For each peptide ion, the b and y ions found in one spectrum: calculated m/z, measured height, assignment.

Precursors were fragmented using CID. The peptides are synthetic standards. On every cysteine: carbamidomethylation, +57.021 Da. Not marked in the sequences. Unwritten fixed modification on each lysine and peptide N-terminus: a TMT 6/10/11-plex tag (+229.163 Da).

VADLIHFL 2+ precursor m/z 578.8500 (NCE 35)
(279.17,3) "y2"
(416.23,11) "y3"
(439.77,100) "b6++"
(513.30,24) "b7++"
(515.30,13) "b3"
(628.39,8) "b4"
(642.40,5) "y5"
(741.47,47) "b5"
(878.53,5) "b6"

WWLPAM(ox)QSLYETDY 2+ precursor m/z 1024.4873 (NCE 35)
(398.16,4) "y3"
(416.25,5) "b1"
(527.20,4) "y4"
(602.33,20) "b2"
(690.26,11) "y5"
(715.41,100) "b3"
(803.35,3) "y6"
(812.47,2) "b4"
(883.50,9) "b5"
(890.38,8) "y7"
(1030.54,2) "b6"
(1158.60,8) "b7"
(1165.47,3) "y9"
(1245.63,4) "b8"
(1333.56,44) "y11"
(1358.71,22) "b9"
(1446.65,6) "y12"
(1521.78,12) "b10"
(1650.82,6) "b11"

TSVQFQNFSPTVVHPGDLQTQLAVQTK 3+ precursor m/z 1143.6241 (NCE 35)
(331.22,1) "b1"
(376.28,10) "y1"
(418.25,2) "b2"
(477.32,13) "y2"
(508.82,1) "y7++"
(517.32,13) "b3"
(605.38,19) "y3"
(623.37,2) "y9++"
(645.38,22) "b4"
(679.91,1) "y10++"
(704.45,18) "y4"
(765.94,3) "y12++"
(775.49,29) "y5"
(792.45,15) "b5"
(814.46,49) "y13++"
(882.99,28) "y14++"
(888.57,21) "y6"
(901.48,48) "b14++"
(920.50,16) "b6"
(932.53,9) "y15++"
(978.51,6) "b16++"
(982.06,3) "y16++"
(1016.63,9) "y7"
(1032.59,2) "y17++"
(1034.55,14) "b7"
(1036.03,41) "b17++"
(1081.11,29) "y18++"
(1092.57,13) "b18++"
(1117.68,25) "y8"
(1124.63,18) "y19++"
(1156.60,7) "b19++"
(1181.62,28) "b8"
(1198.16,13) "y20++"
(1207.12,6) "b20++"
(1245.74,12) "y9"
(1255.18,8) "y21++"
(1268.65,48) "b9"
(1271.15,16) "b21++"
(1319.21,5) "y22++"
(1327.69,26) "b22++"
(1358.82,29) "y10"
(1363.21,27) "b23++"
(1392.75,12) "y23++"
(1412.75,19) "b24++"
(1456.78,9) "y24++"
(1466.75,4) "b11"
(1473.85,8) "y11"
(1476.77,9) "b25++"
(1506.31,4) "y25++"
(1527.30,3) "b26++"
(1530.87,11) "y12"
(1549.83,12) "y26++"
(1565.82,11) "b12"
(1627.92,100) "y13"
(1664.88,44) "b13"
(1764.98,14) "y14"
(1801.94,27) "b14"
(1864.05,5) "y15"

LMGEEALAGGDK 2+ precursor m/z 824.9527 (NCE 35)
(343.25,28) "b1"
(376.28,91) "y1"
(474.29,25) "b2"
(491.30,7) "y2"
(531.32,11) "b3"
(548.32,13) "y3"
(605.35,61) "y4"
(660.36,39) "b4"
(676.38,62) "y5"
(789.47,93) "y6"
(860.50,100) "y7"
(973.52,60) "b7"
(989.55,27) "y8"
(1044.56,48) "b8"
(1101.58,15) "b9"
(1118.59,8) "y9"
(1158.60,7) "b10"
(1175.61,39) "y10"
(1273.63,76) "b11"
(1306.65,37) "y11"

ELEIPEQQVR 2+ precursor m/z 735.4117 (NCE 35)
(359.21,26) "b1"
(402.25,1) "y3"
(472.30,18) "b2"
(530.30,37) "y4"
(601.34,100) "b3"
(659.35,2) "y5"
(714.42,80) "b4"
(756.40,69) "y6"
(811.48,2) "b5"
(869.48,44) "y7"
(940.52,28) "b6"
(998.53,22) "y8"
(1068.58,6) "b7"
(1111.61,28) "y9"
(1196.64,7) "b8"
(1295.70,9) "b9"

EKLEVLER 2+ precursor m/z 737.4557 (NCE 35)
(304.16,4) "y2"
(359.21,15) "b1"
(417.25,5) "y3"
(479.80,21) "b4++"
(516.31,75) "y4"
(529.34,29) "b5++"
(558.35,54) "y7++"
(585.88,32) "b6++"
(645.36,10) "y5"
(650.40,82) "b7++"
(716.47,28) "b2"
(758.44,12) "y6"
(829.55,19) "b3"
(958.60,81) "b4"
(1057.67,17) "b5"
(1115.70,20) "y7"
(1170.75,21) "b6"
(1299.79,100) "b7"

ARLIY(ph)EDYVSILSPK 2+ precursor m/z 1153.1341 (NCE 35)
(376.28,18) "y1"
(457.31,7) "b2"
(473.33,68) "y2"
(486.82,1) "y7++"
(560.36,31) "y3"
(570.39,7) "b3"
(585.79,3) "b7++"
(667.32,4) "b8++"
(673.44,22) "y4"
(683.48,6) "b4"
(690.38,1) "y10++"
(716.86,4) "b9++"
(760.37,3) "b10++"
(786.53,10) "y5"
(811.90,2) "y11++"
(816.92,3) "b11++"
(868.44,5) "y12++"
(873.56,30) "y6"
(916.97,5) "b13++"
(924.98,4) "y13++"
(926.51,4) "b5"
(965.50,5) "b14++"
(972.63,10) "y7"
(1003.03,8) "y14++"
(1055.55,18) "b6"
(1135.69,100) "y8"
(1170.58,57) "b7"
(1250.72,11) "y9"
(1333.64,7) "b8"
(1379.76,2) "y10"
(1432.71,23) "b9"
(1519.74,2) "b10"
(1622.79,4) "y11"
(1632.82,8) "b11"
(1735.88,10) "y12"
(1745.91,37) "b12"
(1832.94,6) "b13"
(1848.96,4) "y13"
(1929.99,3) "b14"

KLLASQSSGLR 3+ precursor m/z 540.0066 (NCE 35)
(175.12,14) "y1"
(294.22,31) "b1++"
(345.22,3) "y3"
(350.76,66) "b2++"
(407.30,86) "b3++"
(432.26,10) "y4"
(442.82,54) "b4++"
(486.34,22) "b5++"
(519.29,29) "y5"
(550.37,29) "b6++"
(587.43,5) "b1"
(593.88,25) "b7++"
(637.40,24) "b8++"
(647.35,14) "y6"
(665.91,100) "b9++"
(700.51,5) "b2"
(722.45,49) "b10++"
(734.38,39) "y7"
(805.42,51) "y8"
(813.60,3) "b3"
(884.63,3) "b4"
(918.50,15) "y9"
(971.67,2) "b5"
(1031.58,12) "y10"